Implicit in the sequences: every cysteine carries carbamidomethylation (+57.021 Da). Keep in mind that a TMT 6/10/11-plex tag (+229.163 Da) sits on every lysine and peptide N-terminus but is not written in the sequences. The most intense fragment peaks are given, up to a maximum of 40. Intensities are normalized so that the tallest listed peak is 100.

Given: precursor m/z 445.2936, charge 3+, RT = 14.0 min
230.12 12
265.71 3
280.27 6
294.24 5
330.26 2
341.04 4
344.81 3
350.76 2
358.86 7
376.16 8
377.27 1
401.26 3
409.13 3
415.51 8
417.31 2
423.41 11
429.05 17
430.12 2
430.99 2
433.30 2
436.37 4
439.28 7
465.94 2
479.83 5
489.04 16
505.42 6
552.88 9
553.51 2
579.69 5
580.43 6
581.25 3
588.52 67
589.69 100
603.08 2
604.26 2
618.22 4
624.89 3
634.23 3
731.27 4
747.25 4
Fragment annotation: 376.16 y1 +K; 489.04 y2 +I; 588.52 y3 +V; 358.86 y4^2 +Q; 415.51 y5^2 +I; 618.22 b3 +FQI; 423.41 b5^2 +QV
Match: FQIQVIK
Conf.: 0.95
Other possibilities: none close
PTMs: only the fixed ones | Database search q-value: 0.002 | Protein's organism: Homo sapiens | Neutral mass: 1332.859 Da | Stretches of unproven order: F1-Q2

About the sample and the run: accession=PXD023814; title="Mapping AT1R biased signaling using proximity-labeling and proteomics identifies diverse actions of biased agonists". Species sampled: Homo sapiens. Conditions of this sample: material: cells (streptavidin-enriched proximity-labeled proteins); genotype: doxycycline-inducible AT1R-APEX overexpression; extract: biotin-streptavidin enrichment; method: TMT multiplexed labeling, Orbitrap. Cleaved with trypsin. The method of fragmentation was CID. Fragment m/z values are accurate only to about 0.5.